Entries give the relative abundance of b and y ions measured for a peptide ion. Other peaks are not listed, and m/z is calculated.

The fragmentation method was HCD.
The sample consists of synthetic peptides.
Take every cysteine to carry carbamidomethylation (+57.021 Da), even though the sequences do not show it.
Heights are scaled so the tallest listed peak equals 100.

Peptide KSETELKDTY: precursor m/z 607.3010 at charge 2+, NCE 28
182.081	34	y1
216.134	19	b2
283.129	42	y2
345.177	13	b3
398.156	11	y3
466.240	23	b8^2+
516.764	100	b9^2+
526.251	38	y4
575.267	18	b5
639.335	22	y5
688.351	38	b6
768.377	8	y6
816.446	35	b7
869.425	23	y7
931.473	38	b8
998.468	35	y8
1085.500	74	y9

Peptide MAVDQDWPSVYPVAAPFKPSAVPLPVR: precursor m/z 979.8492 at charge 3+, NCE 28
175.119	6	y1
203.085	27	b2
302.153	13	b3
417.180	10	b4
532.335	3	y10^2+
545.239	6	b5
581.377	8	y5
654.395	4	y12^2+
660.266	19	b6
689.914	5	y13^2+
823.493	26	y16^2+
846.345	15	b7
905.025	19	y17^2+
935.567	18	y9
954.559	3	y18^2+
998.075	7	y19^2+
1046.601	100	y20^2+
1139.641	20	y21^2+
1197.154	10	y22^2+
1261.184	4	y23^2+
1307.783	20	y12
1318.697	7	y24^2+
1378.821	12	y13
1449.858	5	y14
1645.979	10	y16

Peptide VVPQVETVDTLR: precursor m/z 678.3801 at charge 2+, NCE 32
175.119	6	y1
199.144	8	b2
288.203	2	y2
296.197	1	b3
352.701	1	y6^2+
389.251	17	y3
417.222	1	y7^2+
424.255	1	b4
466.756	1	y8^2+
504.278	11	y4
523.324	1	b5
530.785	3	y9^2+
579.312	100	y10^2+
603.346	9	y5
628.846	1	y11^2+
704.394	22	y6
833.436	42	y7
932.505	70	y8
1060.563	12	y9
1157.616	25	y10

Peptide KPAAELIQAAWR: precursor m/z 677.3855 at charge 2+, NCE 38
175.119	67	y1
226.155	19	b2
297.192	9	b3
361.198	9	y2
368.229	8	b4
432.235	11	y3
497.272	4	b5
503.272	19	y4
529.293	3	y9^2+
610.356	6	b6
613.338	10	y11^2+
631.331	43	y5
744.415	56	y6
857.499	52	y7
922.536	2	b9
986.542	41	y8
1057.579	73	y9
1128.616	91	y10
1225.669	100	y11

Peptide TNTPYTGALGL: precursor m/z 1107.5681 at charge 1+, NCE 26
216.098	4	b2
302.207	3	y3
317.146	8	b3
414.198	1	b4
430.266	1	y5
531.314	20	y6
577.262	8	b5
678.309	12	b6
694.377	2	y7
735.331	7	b7
791.430	100	y8
806.368	41	b8
892.477	20	y9
919.452	39	b9
976.473	11	b10

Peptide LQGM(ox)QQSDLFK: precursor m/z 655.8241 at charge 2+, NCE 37
147.113	84	y1
242.150	85	b2
294.181	100	y2
299.171	42	b3
407.265	60	y3
446.207	8	b4
506.742	2	y8^2+
522.292	35	y4
574.265	7	b5
609.324	80	y5
702.324	6	b6
737.383	37	y6
865.441	27	y7
904.383	7	b8
1012.477	7	y8
1069.498	56	y9
1197.557	2	y10

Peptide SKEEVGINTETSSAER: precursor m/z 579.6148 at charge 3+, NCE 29
173.092	2	b3^2+
175.119	10	y1
188.103	2	y3^2+
216.134	13	b2
304.162	3	y2
345.177	3	b3
375.199	10	y3
462.231	31	y4
474.219	3	b4
549.263	51	y5
573.288	14	b5
630.309	19	b6
632.312	6	y12^2+
650.310	100	y6
743.393	24	b7
761.355	8	y14^2+
779.353	30	y7
857.436	10	b8
880.401	15	y8
958.484	3	b9
994.444	8	y9

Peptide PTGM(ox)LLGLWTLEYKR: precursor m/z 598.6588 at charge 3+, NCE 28
175.119	29	y1
199.108	44	b2
303.214	8	y2
354.706	29	y5^2+
403.165	22	b4
405.229	50	y6^2+
466.277	34	y3
498.269	53	y7^2+
516.249	23	b5
583.322	25	y9^2+
595.320	93	y4
629.333	24	b6
639.864	19	y10^2+
686.354	43	b7
696.406	21	y11^2+
708.404	70	y5
798.434	85	y13^2+
799.438	86	b8
809.452	100	y6
848.958	82	y14^2+
985.518	19	b9
995.531	39	y7
1165.636	24	y9

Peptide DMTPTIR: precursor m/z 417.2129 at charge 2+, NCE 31
175.119	20	y1
243.655	25	y4^2+
247.075	28	b2
288.203	5	y2
294.179	4	y5^2+
348.122	5	b3
389.251	21	y3
486.303	100	y4
587.351	44	y5
718.392	1	y6

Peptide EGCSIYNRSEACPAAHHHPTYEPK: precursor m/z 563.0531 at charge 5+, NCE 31
147.113	15	y1
187.071	4	b2
244.166	76	y2
347.102	3	b3
367.690	23	y6^2+
436.219	5	y7^2+
462.230	20	y12^3+
504.749	5	y8^2+
536.271	4	y4
539.253	3	y14^3+
573.278	13	y9^2+
582.267	4	y15^3+
608.797	18	y10^2+
637.319	11	y5
644.315	13	y11^2+
663.311	3	y17^3+
692.841	100	y12^2+
701.326	13	y18^3+
734.372	36	y6
755.680	53	y19^3+
759.329	4	b20^3+
772.857	5	y13^2+
793.375	6	y20^3+
808.375	4	y14^2+
822.385	11	y21^3+
871.431	16	y7
1008.490	9	y8

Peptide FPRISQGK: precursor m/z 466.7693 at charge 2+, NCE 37
147.113	100	y1
204.134	82	y2
245.128	8	b2
332.193	8	y3
393.235	72	y7^2+
401.230	40	b3
419.225	17	y4
514.314	7	b4
532.309	8	y5
601.346	70	b5
688.410	19	y6
729.404	60	b6
785.463	79	y7
786.426	61	b7

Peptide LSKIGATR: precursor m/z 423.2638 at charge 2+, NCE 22
175.119	4	y1
201.123	13	b2
276.167	2	y2
323.206	80	y6^2+
329.218	21	b3
347.204	6	y3
366.722	63	y7^2+
404.225	100	y4
442.302	32	b4
499.324	2	b5
517.309	92	y5
570.361	1	b6
645.404	26	y6
732.436	15	y7

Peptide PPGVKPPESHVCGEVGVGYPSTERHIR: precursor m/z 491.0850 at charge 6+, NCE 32
175.119	15	y1
195.113	2	b2
288.203	1	y2
291.185	3	y4^2+
332.518	17	y8^3+
351.203	3	b4
406.230	3	y6^2+
425.262	4	y3
448.224	2	b13^3+
449.746	19	y7^2+
479.298	3	b5
491.238	25	b14^3+
498.273	100	y8^2+
513.772	6	b10^2+
524.261	2	b15^3+
543.268	6	b16^3+
563.306	6	b11^2+
576.291	2	b17^3+
579.804	5	y9^2+
595.298	2	b18^3+
606.297	1	y16^3+
608.315	28	y10^2+
643.322	4	b12^2+
671.832	4	b13^2+
686.360	3	y12^2+
736.354	19	b14^2+
785.888	2	b15^2+
814.398	15	b16^2+

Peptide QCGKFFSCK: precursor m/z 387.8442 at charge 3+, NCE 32
147.113	70	y1
197.591	2	y3^2+
271.126	5	y4^2+
289.096	2	b2
307.143	56	y2
344.660	2	y5^2+
346.118	2	b3
394.175	100	y3
408.707	5	y6^2+
428.195	3	b7^2+
437.218	8	y7^2+
508.210	3	b8^2+
517.233	7	y8^2+
541.244	55	y4
688.312	38	y5
873.429	1	y7